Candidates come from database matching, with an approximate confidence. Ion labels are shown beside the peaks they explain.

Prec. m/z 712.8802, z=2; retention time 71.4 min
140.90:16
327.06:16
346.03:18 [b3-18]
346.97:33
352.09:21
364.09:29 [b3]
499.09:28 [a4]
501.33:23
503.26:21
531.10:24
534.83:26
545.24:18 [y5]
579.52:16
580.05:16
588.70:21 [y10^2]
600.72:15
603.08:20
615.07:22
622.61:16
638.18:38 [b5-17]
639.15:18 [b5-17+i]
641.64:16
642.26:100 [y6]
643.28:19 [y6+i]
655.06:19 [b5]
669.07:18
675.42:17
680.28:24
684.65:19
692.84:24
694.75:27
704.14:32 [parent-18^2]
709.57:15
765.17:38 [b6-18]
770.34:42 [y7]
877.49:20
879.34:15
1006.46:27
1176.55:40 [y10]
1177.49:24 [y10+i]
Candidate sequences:
  FTDYQKPGLLSR (0.99)
Modifications: none | Formula: C65H101N17O19 | Monoisotopic mass: 1423.7460 Da | Intensity explained: 49% | Backbone bonds with an ion: 5 of 11 | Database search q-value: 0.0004 | Protein: Septum site-determining protein MinD (minD, Q0KFI4) | Protein positions: 255-266 | Organism: Cupriavidus necator

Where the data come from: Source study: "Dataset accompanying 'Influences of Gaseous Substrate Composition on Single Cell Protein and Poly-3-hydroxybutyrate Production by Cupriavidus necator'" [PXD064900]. Sample from Cupriavidus necator H16. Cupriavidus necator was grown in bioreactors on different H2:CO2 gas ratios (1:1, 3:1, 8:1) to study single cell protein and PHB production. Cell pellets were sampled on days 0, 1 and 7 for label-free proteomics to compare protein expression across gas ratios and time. Sample conditions: strain: H16 (ATCC 17699); material: cell pellet; medium: defined minimal medium DSM 55 modified. Protein digestion was performed with trypsin. The peptides were measured on Orbitrap Fusion Lumos. MS2 resolution: low (0.5 m/z tolerance).